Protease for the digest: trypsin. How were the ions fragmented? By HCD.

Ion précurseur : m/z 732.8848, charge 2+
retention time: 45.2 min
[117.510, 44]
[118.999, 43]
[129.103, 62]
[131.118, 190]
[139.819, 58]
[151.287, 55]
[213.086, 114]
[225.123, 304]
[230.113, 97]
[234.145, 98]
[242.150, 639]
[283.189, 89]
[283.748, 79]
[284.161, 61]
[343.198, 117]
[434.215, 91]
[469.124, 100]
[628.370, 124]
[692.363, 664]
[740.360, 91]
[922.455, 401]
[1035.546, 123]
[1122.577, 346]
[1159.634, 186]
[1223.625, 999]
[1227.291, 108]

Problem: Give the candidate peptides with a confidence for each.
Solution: LQTSLTEPM(ox)TLSK (99%)

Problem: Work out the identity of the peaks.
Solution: 129.103 y1-H2O; 225.123 b2-NH3; 230.113 QT internal; 234.145 y2; 242.150 b2; 343.198 b3; 628.370 y6-CH4SO; 692.363 y6; 922.455 y8; 1035.546 y9; 1122.577 y10; 1223.625 y11

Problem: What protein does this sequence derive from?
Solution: Docking protein 6 (DOK6, Q6PKX4), residues 247 to 259.